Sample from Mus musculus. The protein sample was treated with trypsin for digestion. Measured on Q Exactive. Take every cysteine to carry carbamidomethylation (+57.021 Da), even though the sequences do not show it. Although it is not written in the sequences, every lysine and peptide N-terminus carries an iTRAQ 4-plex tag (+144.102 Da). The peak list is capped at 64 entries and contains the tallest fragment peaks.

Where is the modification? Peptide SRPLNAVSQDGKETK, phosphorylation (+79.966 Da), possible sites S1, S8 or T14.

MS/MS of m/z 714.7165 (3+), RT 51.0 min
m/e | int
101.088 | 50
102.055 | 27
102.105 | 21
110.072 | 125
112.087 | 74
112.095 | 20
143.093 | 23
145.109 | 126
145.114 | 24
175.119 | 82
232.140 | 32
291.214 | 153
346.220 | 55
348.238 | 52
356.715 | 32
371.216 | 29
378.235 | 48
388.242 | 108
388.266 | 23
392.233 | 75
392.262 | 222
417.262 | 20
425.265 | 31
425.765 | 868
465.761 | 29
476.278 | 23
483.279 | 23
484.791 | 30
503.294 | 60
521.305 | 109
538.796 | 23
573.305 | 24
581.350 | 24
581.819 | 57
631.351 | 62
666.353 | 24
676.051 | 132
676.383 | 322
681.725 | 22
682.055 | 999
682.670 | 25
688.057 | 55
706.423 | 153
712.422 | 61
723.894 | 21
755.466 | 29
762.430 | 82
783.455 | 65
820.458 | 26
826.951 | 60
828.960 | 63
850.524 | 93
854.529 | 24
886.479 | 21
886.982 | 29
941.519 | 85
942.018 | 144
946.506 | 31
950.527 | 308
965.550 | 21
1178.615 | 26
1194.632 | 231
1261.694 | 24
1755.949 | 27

It sits on S8: SRPLNAVS(ph)QDGKETK. Evidence: y2 at 392.262, y5 2+ at 425.765 and y3 at 521.305. Fits S8. Does not fit T14. With the modification on S8 there is a fit to b6 2+ at 392.233, b5 at 712.422 and b6 at 783.455; with it on S1 there is not.

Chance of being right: 0.99
Peak assignments:
102.055 → imm(E)
112.087 → imm(R-NH3)
145.109 → whole tag
232.140 → b1
291.214 → y1
356.715 → b5 2+
371.216 → b2-NH3
388.242 → b2
392.233 → b6 2+
392.262 → y2
425.765 → y5 2+
476.278 → b8-H3PO4 2+
483.279 → y6 2+
503.294 → y3-H2O
521.305 → y3
538.796 → y7-NH3 2+
581.350 → b4-NH3
581.819 → y8-H3PO4 2+
631.351 → y9-H3PO4 2+
682.055 → prec-H3PO4 3+
712.422 → b5
723.894 → y11-H3PO4 2+
755.466 → a6
762.430 → b12-H3PO4 2+
783.455 → b6
826.951 → b13-H3PO4 2+
828.960 → y13-H3PO4 2+
850.524 → y5
965.550 → y6
1194.632 → b10-H3PO4
1261.694 → y9-H3PO4